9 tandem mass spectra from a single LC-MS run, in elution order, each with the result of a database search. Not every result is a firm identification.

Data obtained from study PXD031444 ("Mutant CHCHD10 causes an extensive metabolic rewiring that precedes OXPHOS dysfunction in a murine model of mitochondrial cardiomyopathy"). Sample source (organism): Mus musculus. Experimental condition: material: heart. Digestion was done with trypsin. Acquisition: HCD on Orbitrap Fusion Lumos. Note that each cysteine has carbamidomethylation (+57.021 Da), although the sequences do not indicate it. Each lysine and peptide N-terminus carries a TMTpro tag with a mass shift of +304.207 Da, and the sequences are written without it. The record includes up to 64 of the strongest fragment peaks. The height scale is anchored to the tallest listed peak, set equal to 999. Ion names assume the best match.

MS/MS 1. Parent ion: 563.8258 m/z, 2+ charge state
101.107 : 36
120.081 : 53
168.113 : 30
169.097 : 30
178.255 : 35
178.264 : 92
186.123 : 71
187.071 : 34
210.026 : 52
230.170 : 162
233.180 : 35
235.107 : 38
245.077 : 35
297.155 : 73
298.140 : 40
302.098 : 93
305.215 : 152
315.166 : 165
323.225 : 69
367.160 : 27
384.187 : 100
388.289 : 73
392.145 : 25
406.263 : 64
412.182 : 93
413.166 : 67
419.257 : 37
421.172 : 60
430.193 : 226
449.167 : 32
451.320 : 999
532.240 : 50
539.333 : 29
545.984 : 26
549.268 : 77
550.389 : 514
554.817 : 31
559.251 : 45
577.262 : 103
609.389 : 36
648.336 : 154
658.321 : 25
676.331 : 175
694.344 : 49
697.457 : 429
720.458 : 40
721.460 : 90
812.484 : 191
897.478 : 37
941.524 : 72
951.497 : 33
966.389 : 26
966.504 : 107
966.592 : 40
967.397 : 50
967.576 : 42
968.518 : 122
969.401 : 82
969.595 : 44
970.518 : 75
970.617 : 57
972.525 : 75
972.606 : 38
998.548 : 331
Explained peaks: none made
Sequence: unidentified

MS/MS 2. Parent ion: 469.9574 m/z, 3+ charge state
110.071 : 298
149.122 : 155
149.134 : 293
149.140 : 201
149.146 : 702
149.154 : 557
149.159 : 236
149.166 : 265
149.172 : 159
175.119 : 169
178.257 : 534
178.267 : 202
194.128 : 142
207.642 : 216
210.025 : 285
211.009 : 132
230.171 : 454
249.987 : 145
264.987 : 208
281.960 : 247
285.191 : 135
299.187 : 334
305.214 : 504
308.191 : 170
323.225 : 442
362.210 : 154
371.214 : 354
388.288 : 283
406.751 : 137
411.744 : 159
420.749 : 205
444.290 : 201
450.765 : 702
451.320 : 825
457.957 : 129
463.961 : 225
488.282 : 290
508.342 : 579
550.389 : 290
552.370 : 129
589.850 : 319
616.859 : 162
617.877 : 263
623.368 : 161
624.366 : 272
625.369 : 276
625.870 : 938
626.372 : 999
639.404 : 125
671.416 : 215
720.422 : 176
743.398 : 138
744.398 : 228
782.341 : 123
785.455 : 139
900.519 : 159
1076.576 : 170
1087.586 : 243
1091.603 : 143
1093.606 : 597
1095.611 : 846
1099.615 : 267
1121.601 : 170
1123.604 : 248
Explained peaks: 451.320: y1, 508.342: y2, 623.368: y3, 720.422: y4, 900.519: b5, 450.765: b5^2, 671.416: b3-NH3, 305.214: tag ion
Sequence: RLNPDGK (confidence 0.70); alternatively something else (confidence 0.30)

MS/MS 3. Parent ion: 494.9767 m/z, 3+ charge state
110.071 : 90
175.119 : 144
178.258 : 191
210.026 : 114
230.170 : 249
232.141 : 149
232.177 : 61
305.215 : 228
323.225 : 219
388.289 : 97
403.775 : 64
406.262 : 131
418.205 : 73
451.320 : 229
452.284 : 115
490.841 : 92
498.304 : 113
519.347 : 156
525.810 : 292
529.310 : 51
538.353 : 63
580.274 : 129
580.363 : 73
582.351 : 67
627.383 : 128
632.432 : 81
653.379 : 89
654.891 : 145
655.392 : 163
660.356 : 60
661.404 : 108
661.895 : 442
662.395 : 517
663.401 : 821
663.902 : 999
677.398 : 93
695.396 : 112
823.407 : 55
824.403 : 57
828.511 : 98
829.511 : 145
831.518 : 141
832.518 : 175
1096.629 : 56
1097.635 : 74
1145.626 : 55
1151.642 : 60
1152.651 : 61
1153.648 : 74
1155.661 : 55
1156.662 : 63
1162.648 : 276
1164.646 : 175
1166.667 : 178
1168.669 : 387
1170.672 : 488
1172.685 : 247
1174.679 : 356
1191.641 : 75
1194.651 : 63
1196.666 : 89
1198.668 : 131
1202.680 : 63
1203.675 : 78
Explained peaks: 451.320: y1, 580.363: y2, 695.396: y3, 406.262: b1, 519.347: b2, 632.432: b3, 452.284: b5^2, 305.215: tag ion
Sequence: TLLRDEK (confidence 0.85); alternatively something else (confidence 0.15)
Molecular formula: C53[13C]14H117N13[15N]4O19 | Cleavages seen: 6 of 6 | Residues whose order the peaks leave open: none

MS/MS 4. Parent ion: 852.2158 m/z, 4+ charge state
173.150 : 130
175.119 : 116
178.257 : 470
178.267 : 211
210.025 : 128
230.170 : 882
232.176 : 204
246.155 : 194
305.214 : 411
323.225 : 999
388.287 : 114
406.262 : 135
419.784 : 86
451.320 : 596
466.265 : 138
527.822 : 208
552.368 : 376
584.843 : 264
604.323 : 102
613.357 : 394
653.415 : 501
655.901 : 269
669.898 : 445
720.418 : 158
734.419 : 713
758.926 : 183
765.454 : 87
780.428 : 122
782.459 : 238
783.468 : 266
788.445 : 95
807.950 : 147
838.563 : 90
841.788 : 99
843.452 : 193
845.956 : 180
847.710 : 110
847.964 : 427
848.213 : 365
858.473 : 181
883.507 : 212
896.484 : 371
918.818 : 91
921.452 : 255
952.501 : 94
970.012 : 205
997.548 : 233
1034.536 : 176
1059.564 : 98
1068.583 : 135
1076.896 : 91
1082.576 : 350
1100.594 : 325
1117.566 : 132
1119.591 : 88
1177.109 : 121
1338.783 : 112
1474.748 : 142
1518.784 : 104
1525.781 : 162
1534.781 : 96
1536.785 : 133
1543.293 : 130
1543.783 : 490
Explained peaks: none made
Sequence: no reliable match

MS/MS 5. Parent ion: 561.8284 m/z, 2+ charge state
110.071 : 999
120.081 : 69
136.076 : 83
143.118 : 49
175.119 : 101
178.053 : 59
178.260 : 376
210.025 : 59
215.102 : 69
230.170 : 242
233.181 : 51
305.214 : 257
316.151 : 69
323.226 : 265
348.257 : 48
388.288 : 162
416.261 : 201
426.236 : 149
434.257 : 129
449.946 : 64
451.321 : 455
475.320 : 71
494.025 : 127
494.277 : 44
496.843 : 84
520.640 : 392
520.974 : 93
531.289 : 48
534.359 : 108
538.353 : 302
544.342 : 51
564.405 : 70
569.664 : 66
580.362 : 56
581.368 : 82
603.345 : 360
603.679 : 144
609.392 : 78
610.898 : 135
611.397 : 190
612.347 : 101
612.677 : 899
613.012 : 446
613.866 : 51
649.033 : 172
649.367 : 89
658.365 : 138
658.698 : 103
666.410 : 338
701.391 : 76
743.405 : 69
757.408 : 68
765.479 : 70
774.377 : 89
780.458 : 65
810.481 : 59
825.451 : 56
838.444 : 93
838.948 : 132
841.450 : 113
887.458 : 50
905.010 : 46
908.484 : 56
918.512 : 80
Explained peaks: none made
Sequence: not identified

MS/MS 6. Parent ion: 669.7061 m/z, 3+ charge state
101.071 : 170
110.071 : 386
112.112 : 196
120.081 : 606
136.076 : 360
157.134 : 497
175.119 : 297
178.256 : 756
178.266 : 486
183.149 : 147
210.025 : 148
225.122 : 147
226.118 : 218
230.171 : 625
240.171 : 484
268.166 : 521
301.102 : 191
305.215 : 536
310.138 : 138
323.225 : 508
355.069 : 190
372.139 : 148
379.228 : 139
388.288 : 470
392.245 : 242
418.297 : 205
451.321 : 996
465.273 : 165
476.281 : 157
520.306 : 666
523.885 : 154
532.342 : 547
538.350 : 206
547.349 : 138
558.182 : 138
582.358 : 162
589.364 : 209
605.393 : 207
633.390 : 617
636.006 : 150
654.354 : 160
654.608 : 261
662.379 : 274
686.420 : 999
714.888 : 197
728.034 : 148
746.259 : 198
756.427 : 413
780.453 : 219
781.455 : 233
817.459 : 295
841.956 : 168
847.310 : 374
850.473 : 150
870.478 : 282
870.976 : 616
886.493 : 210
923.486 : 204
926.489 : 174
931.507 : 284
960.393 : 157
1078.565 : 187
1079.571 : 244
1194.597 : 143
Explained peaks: 451.321: y1, 476.281: y6^2, 589.364: b3, 686.420: b4, 101.071: imm. Q, 305.215: tag ion
Sequence: VANPPSDADGQSLK (confidence 0.40); alternatively something else (confidence 0.60)

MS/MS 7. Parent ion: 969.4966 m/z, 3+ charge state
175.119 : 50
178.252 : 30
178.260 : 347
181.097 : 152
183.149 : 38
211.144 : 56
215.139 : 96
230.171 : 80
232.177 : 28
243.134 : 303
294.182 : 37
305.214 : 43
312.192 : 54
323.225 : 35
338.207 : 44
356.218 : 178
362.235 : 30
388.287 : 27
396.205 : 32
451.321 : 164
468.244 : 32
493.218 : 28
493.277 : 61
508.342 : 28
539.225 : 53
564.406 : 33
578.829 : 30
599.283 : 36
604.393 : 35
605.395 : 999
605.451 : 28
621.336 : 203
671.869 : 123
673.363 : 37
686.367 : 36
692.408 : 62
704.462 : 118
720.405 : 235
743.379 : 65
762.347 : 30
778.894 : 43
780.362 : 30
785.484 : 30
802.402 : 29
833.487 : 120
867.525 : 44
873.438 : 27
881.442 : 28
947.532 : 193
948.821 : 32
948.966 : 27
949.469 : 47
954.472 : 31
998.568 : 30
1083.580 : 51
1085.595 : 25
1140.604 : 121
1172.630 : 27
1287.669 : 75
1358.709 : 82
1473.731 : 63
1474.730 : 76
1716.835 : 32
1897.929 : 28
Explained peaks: none made
Sequence: no confident match

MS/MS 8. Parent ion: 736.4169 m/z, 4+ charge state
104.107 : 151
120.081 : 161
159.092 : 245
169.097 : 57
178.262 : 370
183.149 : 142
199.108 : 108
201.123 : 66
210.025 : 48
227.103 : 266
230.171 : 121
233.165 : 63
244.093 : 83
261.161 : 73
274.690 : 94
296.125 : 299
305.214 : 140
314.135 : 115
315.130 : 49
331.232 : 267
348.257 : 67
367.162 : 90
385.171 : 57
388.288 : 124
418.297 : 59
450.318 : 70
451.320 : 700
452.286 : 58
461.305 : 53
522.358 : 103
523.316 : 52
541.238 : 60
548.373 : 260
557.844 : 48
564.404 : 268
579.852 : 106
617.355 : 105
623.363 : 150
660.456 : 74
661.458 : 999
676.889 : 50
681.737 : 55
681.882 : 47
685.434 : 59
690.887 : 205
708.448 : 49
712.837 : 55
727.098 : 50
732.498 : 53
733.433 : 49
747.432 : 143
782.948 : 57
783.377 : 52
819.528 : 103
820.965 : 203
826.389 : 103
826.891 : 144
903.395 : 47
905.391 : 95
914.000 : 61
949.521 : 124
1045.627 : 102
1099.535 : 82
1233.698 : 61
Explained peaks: none made
Sequence: none found

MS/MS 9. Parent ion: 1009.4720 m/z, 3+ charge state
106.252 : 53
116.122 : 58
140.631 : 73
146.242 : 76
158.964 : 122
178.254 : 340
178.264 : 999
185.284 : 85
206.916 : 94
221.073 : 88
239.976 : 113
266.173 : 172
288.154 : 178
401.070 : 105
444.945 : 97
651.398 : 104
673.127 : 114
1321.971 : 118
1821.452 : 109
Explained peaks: none made
Sequence: no confident match